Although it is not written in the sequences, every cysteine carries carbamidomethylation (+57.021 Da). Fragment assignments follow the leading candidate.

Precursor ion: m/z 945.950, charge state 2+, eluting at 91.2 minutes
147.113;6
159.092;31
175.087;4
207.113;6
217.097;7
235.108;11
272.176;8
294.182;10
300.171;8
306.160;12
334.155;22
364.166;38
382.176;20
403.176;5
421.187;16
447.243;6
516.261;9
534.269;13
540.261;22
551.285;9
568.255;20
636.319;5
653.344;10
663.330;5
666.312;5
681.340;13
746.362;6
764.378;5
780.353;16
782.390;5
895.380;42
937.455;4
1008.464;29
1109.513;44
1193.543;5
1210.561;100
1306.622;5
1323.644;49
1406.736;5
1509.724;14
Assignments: y1 147.113, y2 294.182, y4 551.285, y5 666.312, y6 780.353, y7 895.380, y8 1008.464, y9 1109.513, y10 1210.561, y11 1323.644, y12 1509.724, b2 235.108, b3 382.176, b4 568.255, b5 681.340, b6 782.390, y10-17 1193.543, y11-17 1306.622, y12-18^2 746.362, b2-18 217.097, b3-18 364.166, b5-18 663.330, b6-18 764.378, a2 207.113, a4 540.261, a5 653.344, internal WL-28 272.176, internal WL 300.171, internal FW-28 306.160, internal FW 334.155, internal SFW-18 403.176, internal SFW 421.187, internal SFWL 534.269, imm W 159.092
Leading candidate: FSFWLTTIDNDQEFK [99%]
Mods: none; Calculated mass: 1889.8836 Da; Matched intensity: 95%; Protein's organism: Pristionchus pacificus; Neutral mass: 1889.885 Da

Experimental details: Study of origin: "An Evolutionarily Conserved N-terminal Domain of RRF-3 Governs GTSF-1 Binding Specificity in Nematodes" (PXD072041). Species listed for the study: Caenorhabditis briggsae and Pristionchus pacificus. Experimental condition: material: whole animals (gravid adults); genotype: wild type; treatment: IgG control (rabbit IgG); time: adult; extract: immunoprecipitation. The enzyme used for digestion was trypsin. Peptides were fragmented with HCD and the spectra were recorded on Q Exactive Plus.